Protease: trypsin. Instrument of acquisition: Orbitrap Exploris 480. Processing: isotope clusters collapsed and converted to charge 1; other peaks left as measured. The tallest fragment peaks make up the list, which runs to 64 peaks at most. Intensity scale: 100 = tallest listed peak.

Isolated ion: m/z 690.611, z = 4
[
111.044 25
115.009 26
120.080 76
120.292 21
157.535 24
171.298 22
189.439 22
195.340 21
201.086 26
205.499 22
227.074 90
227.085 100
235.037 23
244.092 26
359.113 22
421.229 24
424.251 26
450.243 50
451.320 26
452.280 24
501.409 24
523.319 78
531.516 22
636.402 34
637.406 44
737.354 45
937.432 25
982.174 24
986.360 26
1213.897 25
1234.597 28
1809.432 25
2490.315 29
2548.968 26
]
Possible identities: {"[+304.2071]-FALQTLAAEEFPTVAEATDFGAR": "90%"}
Modified residues: a TMTpro tag on the N-terminus
Chemical formula: C119[13C]7H192N28[15N]2O39
Calculated monoisotopic mass: 2758.4139 Da
Explained intensity: 31%
Bond coverage: 7 of 22
Stretches of unproven order: Q4-F11, P12-V14, A15-E16, A17-D19, F20-R23
Annotated peaks:
| m/z | ion |
|---|---|
| 450.243 | y4 |
| 737.354 | y7 |
| 937.432 | y9 |
| 1234.597 | y12 |
| 452.280 | b1 |
| 523.319 | b2 |
| 636.402 | b3 |
| 120.080 | imm(F) |